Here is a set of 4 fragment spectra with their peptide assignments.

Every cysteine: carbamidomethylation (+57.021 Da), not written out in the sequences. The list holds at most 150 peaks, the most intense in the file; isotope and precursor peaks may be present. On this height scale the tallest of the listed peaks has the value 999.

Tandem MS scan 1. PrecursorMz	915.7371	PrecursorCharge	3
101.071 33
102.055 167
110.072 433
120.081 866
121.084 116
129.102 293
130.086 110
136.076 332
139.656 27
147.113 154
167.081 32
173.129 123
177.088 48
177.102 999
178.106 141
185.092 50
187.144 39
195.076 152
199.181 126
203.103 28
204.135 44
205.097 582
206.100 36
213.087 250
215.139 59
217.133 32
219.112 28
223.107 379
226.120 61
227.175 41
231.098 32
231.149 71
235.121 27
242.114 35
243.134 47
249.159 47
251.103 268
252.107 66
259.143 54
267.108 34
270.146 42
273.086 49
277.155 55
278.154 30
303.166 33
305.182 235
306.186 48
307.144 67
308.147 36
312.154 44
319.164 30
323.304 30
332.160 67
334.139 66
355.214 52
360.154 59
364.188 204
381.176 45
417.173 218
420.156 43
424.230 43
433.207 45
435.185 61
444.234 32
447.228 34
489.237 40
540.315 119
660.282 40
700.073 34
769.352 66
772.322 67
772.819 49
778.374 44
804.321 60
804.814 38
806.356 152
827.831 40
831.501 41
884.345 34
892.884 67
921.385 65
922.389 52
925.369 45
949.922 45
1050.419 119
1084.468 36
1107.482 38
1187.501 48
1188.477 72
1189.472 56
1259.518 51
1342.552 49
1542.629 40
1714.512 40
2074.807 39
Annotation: 102.06 (immonium E) | 110.07 (immonium H) | 120.08 (immonium F) | 121.08 (immonium F M+1) | 129.10 (y1-H2O) | 130.09 (y1-NH3) | 136.08 (immonium Y) | 147.11 (y1) | 177.10 (a2) | 178.11 (a2 M+1) | 199.18 (internal LL-CO) | 203.10 (internal ET-CO) | 204.14 (y2) | 205.10 (b2) | 206.10 (b2 M+1) | 213.09 (internal ET-H2O) | 215.14 (internal LE-CO) | 223.11 (internal SY-CO) | 227.18 (internal LL) | 231.10 (internal ET) | 243.13 (internal LE) | 249.16 (internal YL-CO) | 251.10 (internal SY) | 252.11 (internal SY M+1) | 267.11 (internal HE) | 277.16 (internal YL) | 305.18 (y3) | 306.19 (y3 M+1) | 334.14 (b3) | 364.19 (internal SYL) | 417.17 (b4-H2O) | 424.23 (y4-H2O) | 435.19 (b4) | 806.36 (y7) | 921.39 (y8) | 922.39 (y8 M+1) | 1050.42 (y9) | 1187.50 (y10) | 1542.63 (y15-CH4SO)
Best candidate: GFETVSYLLEGGSM[Oxidation]AHEDFCGHTGK, strong
Bonds covered: 10 of 24

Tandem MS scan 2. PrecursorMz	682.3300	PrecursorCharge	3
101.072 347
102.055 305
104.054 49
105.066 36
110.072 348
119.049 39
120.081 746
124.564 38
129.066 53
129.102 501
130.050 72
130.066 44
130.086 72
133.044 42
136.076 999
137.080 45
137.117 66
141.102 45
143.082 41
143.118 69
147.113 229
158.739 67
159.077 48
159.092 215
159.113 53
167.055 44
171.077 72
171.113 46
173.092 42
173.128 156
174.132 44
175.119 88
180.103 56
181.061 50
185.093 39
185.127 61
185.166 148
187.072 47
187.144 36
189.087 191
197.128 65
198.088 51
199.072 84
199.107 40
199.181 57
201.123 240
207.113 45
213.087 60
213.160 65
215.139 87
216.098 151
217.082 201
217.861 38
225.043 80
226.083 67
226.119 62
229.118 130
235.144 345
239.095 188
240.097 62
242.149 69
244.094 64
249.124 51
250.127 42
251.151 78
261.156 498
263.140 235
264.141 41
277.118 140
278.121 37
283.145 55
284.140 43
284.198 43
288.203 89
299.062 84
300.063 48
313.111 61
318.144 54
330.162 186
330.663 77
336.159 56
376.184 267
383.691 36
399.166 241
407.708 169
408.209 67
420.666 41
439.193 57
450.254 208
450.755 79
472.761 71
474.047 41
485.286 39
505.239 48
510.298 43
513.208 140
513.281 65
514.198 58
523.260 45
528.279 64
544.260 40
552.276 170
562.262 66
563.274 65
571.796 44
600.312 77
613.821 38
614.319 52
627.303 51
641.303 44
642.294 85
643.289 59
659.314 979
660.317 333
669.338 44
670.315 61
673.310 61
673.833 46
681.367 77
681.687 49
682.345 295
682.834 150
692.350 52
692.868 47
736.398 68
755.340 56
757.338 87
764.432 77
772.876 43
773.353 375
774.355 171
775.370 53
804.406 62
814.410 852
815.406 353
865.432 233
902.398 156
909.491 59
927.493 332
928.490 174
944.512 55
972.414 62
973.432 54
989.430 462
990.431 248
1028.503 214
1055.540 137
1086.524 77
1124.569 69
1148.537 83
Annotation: 101.07 (immonium Q) | 102.06 (immonium E) | 110.07 (immonium H) | 129.10 (y1-H2O) | 130.09 (y1-NH3) | 136.08 (immonium Y) | 137.08 (immonium Y M+1) | 147.11 (y1) | 159.09 (immonium W) | 185.17 (internal VL-CO) | 189.09 (internal SE-CO) | 198.09 (internal QS-H2O) | 199.07 (internal SE-H2O) | 201.12 (internal DL-CO) | 213.16 (internal VL) | 216.10 (internal QS) | 217.08 (internal SE) | 226.08 (internal EN-H2O) | 229.12 (internal DL) | 235.14 (a2) | 242.15 (internal LQ) | 244.09 (internal EN) | 251.15 (internal LH) | 261.16 (y2) | 263.14 (b2) | 264.14 (b2 M+1) | 284.14 (internal PW) | 330.16 (y5++) | 330.66 (y5++ M+1) | 376.18 (y3) | 399.17 (internal PWD) | 407.71 (b7++) | 408.21 (b7++ M+1) | 439.19 (internal HSVD) | 485.29 (a4) | 513.21 (internal NPWD) | 513.28 (b4) | 528.28 (b9++) | 562.26 (y4) | 571.80 (b10++) | 600.31 (b5) | 627.30 (b11-H2O++) | 641.30 (y5-H2O) | 642.29 (y5-NH3) | 659.31 (y5) | 660.32 (y5 M+1) | 673.31 (y11++) | 755.34 (y6-H2O) | 773.35 (y6) | 774.36 (y6 M+1) | 814.41 (b7) | 902.40 (y7) | 909.49 (b8-H2O) | 927.49 (b8) | 928.49 (b8 M+1) | 972.41 (y8-NH3) | 989.43 (y8) | 990.43 (y8 M+1) | 1055.54 (b9) | 1124.57 (b10-H2O)
Best candidate: YVLHSVDLQSENPWDNK with an M+1 precursor, strong
Bonds covered: 14 of 16

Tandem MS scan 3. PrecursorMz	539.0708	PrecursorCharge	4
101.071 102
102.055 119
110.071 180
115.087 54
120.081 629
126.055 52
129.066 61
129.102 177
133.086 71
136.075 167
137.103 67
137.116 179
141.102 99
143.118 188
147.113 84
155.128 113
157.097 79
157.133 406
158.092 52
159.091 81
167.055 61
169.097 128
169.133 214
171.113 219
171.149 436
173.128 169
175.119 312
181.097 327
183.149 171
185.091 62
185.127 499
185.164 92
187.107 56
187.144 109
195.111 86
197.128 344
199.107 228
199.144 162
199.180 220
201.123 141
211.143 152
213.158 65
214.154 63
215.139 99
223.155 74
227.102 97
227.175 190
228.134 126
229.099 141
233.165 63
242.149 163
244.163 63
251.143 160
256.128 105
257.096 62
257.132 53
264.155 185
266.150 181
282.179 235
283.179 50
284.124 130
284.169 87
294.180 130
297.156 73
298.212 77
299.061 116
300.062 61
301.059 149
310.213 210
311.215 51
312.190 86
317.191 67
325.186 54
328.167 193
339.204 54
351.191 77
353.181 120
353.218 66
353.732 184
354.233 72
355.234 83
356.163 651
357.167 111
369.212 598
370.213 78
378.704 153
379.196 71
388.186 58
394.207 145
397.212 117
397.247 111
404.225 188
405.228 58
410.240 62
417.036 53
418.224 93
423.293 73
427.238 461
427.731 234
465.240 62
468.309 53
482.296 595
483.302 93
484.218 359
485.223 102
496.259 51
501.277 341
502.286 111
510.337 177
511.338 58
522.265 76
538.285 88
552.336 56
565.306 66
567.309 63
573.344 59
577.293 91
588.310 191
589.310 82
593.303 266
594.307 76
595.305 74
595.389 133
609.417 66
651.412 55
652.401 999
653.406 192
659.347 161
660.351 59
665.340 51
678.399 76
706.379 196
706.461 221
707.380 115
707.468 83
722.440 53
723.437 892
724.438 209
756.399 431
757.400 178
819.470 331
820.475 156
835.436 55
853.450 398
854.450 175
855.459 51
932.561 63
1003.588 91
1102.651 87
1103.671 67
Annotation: 101.07 (immonium Q) | 157.13 (a2) | 158.09 (y1-NH3) | 175.12 (y1) | 185.13 (b2) | 242.15 (internal GAL) | 251.14 (y5++) | 256.13 (internal PAS) | 266.15 (internal PPA) | 282.18 (b3) | 297.16 (internal PAQ) | 298.21 (internal ALL) | 317.19 (y3) | 353.18 (internal PPAS) | 355.23 (internal GALL) | 378.70 (y8++) | 394.21 (internal PPAQ) | 404.23 (y4) | 405.23 (y4 M+1) | 418.22 (y9-H2O++) | 501.28 (y5) | 502.29 (y5 M+1) | 522.27 (internal PPAQAG) | 588.31 (y6) | 589.31 (y6 M+1) | 659.35 (y7) | 660.35 (y7 M+1) | 756.40 (y8) | 757.40 (y8 M+1) | 835.44 (y9-H2O) | 853.45 (y9) | 854.45 (y9 M+1) | 855.46 (y9 M+2) | 1003.59 (b11)
Best candidate: ALPPAQAGALLLALPPASPSAAR, very strong
Bonds covered: 11 of 22

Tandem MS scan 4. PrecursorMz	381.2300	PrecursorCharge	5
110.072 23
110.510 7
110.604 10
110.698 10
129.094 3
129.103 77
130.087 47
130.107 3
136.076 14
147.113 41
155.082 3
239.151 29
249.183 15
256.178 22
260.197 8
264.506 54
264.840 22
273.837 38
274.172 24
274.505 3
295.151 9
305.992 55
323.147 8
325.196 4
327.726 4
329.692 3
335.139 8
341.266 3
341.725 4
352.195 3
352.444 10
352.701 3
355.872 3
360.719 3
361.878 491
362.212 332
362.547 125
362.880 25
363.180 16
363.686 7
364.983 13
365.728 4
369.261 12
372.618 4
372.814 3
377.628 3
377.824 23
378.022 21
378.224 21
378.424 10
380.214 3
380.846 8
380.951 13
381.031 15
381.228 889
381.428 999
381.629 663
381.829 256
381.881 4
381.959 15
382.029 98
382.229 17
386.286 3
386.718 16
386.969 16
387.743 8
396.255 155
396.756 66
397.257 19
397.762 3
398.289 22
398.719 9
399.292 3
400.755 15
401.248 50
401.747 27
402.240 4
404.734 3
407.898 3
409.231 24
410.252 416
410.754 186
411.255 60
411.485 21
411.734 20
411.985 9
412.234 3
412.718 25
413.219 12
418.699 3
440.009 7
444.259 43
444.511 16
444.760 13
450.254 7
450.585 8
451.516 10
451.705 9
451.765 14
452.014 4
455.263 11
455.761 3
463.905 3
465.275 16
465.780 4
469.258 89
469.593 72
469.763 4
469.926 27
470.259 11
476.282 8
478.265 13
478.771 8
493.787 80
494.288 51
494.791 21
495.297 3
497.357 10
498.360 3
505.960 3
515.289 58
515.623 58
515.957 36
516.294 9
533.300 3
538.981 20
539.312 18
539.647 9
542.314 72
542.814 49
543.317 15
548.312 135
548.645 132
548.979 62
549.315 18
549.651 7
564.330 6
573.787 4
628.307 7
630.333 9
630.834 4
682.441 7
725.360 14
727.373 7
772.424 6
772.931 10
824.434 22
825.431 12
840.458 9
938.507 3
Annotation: 110.07 (immonium H) | 129.10 (y1-H2O) | 130.09 (y1-NH3) | 130.11 (y1-H2O M+1) | 147.11 (y1) | 155.08 (internal PG) | 239.15 (b2-NH3) | 249.18 (b4++) | 256.18 (b2) | 260.20 (y2) | 273.84 (b8+++) | 274.17 (b8+++ M+1) | 274.51 (b8+++ M+2) | 323.15 (internal GGAH) | 325.20 (b10+++) | 341.27 (a3) | 341.73 (b7++) | 361.88 (y10+++) | 362.21 (y10+++ M+1) | 362.55 (y10+++ M+2) | 362.88 (y10+++ M+3) | 363.18 (internal GAHP) | 369.26 (b3) | 377.63 (parent-H2O^5) | 377.82 (parent-NH3^5) | 378.02 (parent-NH3^5 M+1) | 378.22 (parent-NH3^5 M+2) | 378.42 (parent-NH3^5 M+3) | 381.23 (parent^5) | 381.43 (parent^5 M+1) | 381.63 (parent^5 M+2) | 381.83 (parent^5 M+3) | 398.29 (internal RLK) | 399.29 (internal RLK M+1) | 400.76 (y7++) | 401.25 (b8-H2O++) | 401.75 (b8-H2O++ M+1) | 410.25 (b8++) | 410.75 (b8++ M+1) | 411.26 (b8++ M+2) | 450.25 (y13+++) | 450.59 (y13+++ M+1) | 465.28 (y8++) | 465.78 (y8++ M+1) | 469.26 (y14+++) | 469.59 (y14+++ M+1) | 469.93 (y14+++ M+2) | 470.26 (y14+++ M+3) | 476.28 (parent++++) | 493.79 (y9++) | 494.29 (y9++ M+1) | 494.79 (y9++ M+2) | 495.30 (y9++ M+3) | 497.36 (b4) | 498.36 (b4 M+1) | 515.29 (b15+++) | 515.62 (b15+++ M+1) | 515.96 (b15+++ M+2) | 516.29 (b15+++ M+3) | 542.31 (y10++) | 542.81 (y10++ M+1) | 543.32 (y10++ M+2) | 548.31 (b16+++) | 548.65 (b16+++ M+1) | 548.98 (b16+++ M+2) | 549.32 (b16+++ M+3) | 682.44 (b7) | 772.42 (b15++) | 772.93 (b15++ M+1)
Best candidate: VRLKGGAHPGEGRVEVLK, very strong
Bonds covered: 12 of 17

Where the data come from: The sample was obtained from Homo sapiens. Peptides were generated by digestion with trypsin. The technique used to fragment the peptides was HCD.